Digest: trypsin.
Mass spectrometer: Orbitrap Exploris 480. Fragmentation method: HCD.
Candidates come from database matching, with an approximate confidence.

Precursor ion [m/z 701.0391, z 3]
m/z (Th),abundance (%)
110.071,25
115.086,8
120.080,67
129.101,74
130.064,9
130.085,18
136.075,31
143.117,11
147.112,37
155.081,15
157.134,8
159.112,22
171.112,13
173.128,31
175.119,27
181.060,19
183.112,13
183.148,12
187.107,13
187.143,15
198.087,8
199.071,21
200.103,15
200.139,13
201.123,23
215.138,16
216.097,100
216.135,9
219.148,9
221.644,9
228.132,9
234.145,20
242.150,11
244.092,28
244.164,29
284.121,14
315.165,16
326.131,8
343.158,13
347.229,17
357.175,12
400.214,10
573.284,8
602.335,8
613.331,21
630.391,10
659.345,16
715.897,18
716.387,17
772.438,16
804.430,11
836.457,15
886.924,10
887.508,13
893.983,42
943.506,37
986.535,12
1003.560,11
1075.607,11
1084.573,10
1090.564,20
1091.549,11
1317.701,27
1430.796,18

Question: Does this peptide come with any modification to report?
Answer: Negative.

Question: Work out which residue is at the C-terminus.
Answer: K, that is, lysine.

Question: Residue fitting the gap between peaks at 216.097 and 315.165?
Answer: The step is 99.068; valine (V) has residue mass 99.068 and matches it.

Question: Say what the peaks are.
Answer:
mz,ion
147.112,y1 +K
234.145,y2 +S
347.229,y3 +L
1003.560,y8
1090.564,y9 +S
602.335,y10^2 +I
1317.701,y11 +N
659.345,y11^2
1430.796,y12 +L
715.897,y12^2
772.438,y13^2 +L
836.457,y14^2 +Q
893.983,y15^2 +D
943.506,y16^2 +V
216.097,b2 +SQ
315.165,b3 +V
129.101,y1-18
130.085,y1-17
216.135,y2-18
986.535,y8-17
198.087,b2-18
199.071,b2-17
804.430,b14-18^2
173.128,internal IS-28
183.112,internal IS-18
200.139,internal QV-28
201.123,internal IS
228.132,internal QV
242.150,internal QL
244.092,internal DQ
343.158,internal QVD
357.175,internal DQL

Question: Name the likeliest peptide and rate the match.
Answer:
#1 SQVDQLLNISLREEELSK (high)